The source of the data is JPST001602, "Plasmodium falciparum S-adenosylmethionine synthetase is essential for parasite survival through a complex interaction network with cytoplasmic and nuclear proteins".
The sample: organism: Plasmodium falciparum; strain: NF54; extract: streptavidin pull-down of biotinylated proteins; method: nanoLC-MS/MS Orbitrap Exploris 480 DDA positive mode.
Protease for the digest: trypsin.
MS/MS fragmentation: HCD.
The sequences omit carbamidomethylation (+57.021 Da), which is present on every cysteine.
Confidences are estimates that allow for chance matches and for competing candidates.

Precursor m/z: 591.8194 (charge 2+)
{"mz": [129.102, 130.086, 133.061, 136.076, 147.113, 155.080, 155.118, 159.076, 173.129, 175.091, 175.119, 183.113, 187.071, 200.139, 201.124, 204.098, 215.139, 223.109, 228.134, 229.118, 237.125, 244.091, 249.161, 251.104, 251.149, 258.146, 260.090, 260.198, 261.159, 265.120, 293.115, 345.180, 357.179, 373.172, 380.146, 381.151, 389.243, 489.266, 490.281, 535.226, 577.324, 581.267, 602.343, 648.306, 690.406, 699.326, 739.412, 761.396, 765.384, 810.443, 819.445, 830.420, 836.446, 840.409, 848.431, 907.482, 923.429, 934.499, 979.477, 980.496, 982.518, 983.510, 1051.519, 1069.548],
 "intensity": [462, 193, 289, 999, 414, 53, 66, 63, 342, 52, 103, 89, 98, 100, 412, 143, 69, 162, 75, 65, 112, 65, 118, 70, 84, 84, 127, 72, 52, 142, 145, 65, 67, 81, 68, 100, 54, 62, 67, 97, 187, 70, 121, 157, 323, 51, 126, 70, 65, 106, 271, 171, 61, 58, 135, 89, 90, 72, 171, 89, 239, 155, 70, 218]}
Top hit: LSYEISTLEK (firm, 99%)
Elemental formula: C53H87N11O19 | Error: +5.3 ppm | Matched intensity: 57% | Bonds covered: 9 of 9 | Precursor neutral mass: 1181.624 Da
Assigned peaks: {"129.10": "y1-H2O", "130.09": "y1-NH3", "136.08": "immonium Y", "147.11": "y1", "173.13": "a2", "183.11": "b2-H2O", "201.12": "b2", "215.14": "internal TL", "223.11": "internal SY-CO", "251.10": "internal SY", "258.15": "y2-H2O", "265.12": "internal YE-CO", "293.12": "internal YE", "380.15": "internal SYE", "389.24": "y3", "490.28": "y4", "577.32": "y5", "690.41": "y6", "819.45": "y7", "907.48": "b8", "982.52": "y8", "1051.52": "y9-H2O", "1069.55": "y9"}